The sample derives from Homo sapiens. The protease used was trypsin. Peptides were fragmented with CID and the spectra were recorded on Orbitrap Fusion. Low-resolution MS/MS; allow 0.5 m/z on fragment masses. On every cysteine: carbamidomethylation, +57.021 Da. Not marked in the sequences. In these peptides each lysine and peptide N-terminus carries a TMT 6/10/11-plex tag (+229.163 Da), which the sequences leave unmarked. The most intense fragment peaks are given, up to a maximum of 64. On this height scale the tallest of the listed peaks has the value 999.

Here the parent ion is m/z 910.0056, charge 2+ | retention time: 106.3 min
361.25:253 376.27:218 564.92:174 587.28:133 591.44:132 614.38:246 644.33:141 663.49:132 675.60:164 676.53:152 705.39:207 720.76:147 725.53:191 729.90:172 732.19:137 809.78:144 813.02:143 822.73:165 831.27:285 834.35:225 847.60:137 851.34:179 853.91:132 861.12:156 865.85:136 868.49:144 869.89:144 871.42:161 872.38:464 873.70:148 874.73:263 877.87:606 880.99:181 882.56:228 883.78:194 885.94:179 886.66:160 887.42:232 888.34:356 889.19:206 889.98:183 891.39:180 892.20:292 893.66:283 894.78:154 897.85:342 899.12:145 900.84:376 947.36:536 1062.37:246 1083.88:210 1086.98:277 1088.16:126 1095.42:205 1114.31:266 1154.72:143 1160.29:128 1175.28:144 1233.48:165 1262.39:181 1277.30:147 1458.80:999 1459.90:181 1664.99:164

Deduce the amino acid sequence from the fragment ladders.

For the precursor at m/z 910.0056 in charge state 2+, the neutral mass is 1817.997 Da.

y ions, from the C-terminus, starting at water plus a proton (19.018):
y1 376.27: +357.25 = K(+229.16)
y3 591.44: +215.17 = tentatively N + T, or Q + S, order unknown
y4 705.39: +113.95 = N
y5 834.35: +128.96 = E
y6 947.36: +113.01 = L/I
y7 1062.37: +115.01 = D
y9 1262.39: +200.02 = tentatively A + E, or L/I + S, or T + V, order unknown
y11 1458.80: +196.41 = tentatively P + V, order unknown
Going from the last y ion to the whole peptide (MH+): 360.20 = M with the terminal +229.16

Start at 1.007 (a proton) and follow the b series from the N-terminus:
b1 361.25: +360.24 = M with the terminal +229.16
b(n) 644.33: +283.08 = tentatively P + W, order unknown
b(n) 872.38: +228.05 = tentatively D + L/I, or E + V, or M + P, or N + N, order unknown

Across the two ladders, b 644.33 to the complement of y 1262.39: 86.71 = S
Across the two ladders, b 644.33 to the complement of y 1062.37: 113.31 = L/I

That gives M<gap 196.41>SLDLEN<gap 215.17>K; these steps do not settle the rest. Read L as L or I.

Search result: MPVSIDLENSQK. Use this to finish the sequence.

196.41 = PV (calculated 196.121)
215.17 = SQ (calculated 215.091)
The peptide's calculated mass is 1817.996 Da.

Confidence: very strong
Annotated peaks: y1+ +K 376.27, y3+ +SQ 591.44, y4+ +N 705.39, y5+ +E 834.35, y6+ +L 947.36, y7+ +D 1062.37, y9+ +SI 1262.39, y11+ +PV 1458.80, y11++ 729.90, b1+ +M 361.25, b4+ +PVS 644.33, b6+ +ID 872.38, precursor-H2O++ 900.84, y11+ M+1 1459.90